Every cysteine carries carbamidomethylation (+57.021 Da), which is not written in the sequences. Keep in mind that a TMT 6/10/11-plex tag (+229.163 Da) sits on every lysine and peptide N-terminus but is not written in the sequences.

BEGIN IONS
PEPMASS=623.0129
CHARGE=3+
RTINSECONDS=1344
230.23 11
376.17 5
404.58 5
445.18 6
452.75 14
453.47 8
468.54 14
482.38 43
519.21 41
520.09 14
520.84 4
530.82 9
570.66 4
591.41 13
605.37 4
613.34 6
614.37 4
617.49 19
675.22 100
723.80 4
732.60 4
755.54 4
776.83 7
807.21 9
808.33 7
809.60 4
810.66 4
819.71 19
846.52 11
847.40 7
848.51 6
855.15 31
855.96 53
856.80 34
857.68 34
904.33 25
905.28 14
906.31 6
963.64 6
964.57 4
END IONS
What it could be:
1) SSDSKPPSCSK (fairly confident)
Modifications: only the fixed ones | Calculated mass: 1866.0125 Da | Precursor error: +2.3 ppm | Share of listed intensity explained: 46% | Protein: Rho GTPase-activating protein 26 (Arhgap26, Q6ZQ82)
Assignments:
- y8++, 675.22
- b5++, 482.38
- b3, 519.21
- y6, 904.33
- y6 M+1, 905.28
- y6++, 452.75
- b3 M+1, 520.09
- y5, 807.21
- b6++, 530.82
- y2-H2O, 445.18
- y3-H2O, 605.37
- y9++, 732.60

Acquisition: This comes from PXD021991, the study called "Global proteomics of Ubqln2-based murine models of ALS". The study's record names Homo sapiens and Mus musculus. Proteolysis: trypsin. Which fragmentation method? CID. Fragments were measured at unit resolution, so match them within 0.5 m/z.